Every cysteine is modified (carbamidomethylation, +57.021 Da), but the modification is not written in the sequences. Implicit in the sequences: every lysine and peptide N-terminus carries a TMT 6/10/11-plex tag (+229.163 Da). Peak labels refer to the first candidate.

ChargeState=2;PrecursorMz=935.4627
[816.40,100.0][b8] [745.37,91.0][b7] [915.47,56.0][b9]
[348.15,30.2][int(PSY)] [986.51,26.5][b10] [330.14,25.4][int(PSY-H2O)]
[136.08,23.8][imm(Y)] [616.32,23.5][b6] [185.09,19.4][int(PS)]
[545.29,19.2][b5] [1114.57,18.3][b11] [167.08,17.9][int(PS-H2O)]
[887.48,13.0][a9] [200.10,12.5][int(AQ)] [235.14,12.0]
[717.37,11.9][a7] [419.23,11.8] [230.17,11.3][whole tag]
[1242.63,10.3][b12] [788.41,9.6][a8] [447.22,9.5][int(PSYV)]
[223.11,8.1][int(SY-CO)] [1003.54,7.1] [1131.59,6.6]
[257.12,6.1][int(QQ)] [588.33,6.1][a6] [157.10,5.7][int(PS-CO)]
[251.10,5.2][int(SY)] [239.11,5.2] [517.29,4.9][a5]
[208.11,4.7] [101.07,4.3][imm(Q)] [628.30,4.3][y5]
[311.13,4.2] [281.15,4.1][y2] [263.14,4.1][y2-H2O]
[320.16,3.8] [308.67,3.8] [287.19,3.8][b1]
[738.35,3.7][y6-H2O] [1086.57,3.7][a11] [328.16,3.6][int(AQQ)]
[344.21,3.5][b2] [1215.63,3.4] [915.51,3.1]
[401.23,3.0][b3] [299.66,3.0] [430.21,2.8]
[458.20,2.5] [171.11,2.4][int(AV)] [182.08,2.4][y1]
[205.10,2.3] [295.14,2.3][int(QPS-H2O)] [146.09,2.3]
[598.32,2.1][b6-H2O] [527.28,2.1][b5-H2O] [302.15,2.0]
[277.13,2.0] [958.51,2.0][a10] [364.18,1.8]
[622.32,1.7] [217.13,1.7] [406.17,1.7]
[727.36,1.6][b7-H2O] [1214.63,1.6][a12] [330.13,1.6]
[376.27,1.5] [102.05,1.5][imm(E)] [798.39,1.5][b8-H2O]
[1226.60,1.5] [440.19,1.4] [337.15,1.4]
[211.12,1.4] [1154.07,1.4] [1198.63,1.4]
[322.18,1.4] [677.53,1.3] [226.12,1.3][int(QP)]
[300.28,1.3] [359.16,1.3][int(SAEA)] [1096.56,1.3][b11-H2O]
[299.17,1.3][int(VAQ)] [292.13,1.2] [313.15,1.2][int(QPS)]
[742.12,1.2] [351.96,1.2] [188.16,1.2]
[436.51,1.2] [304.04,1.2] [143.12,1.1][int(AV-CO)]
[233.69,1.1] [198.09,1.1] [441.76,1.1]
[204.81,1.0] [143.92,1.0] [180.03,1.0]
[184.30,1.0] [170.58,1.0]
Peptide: GGGGSAEAVAQQPSYVY
Estimated probability: 99%
Alternatives: none in contention
Precursor mass error: +0.1 ppm
Share of listed intensity explained: 84%
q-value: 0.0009
Source protein: RNA-binding protein 47 (Rbm47, Q91WT8)
Residues: 333-349
Taxon: Mus musculus
Specificity: one end was not made by the enzyme
Order not shown by the fragments: G4-S5, P13-Y15

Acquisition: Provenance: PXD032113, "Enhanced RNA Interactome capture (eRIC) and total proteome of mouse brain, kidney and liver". Organism: Mus musculus. The protease here was trypsin. The mass spectrometer used for acquisition was Orbitrap Fusion Lumos.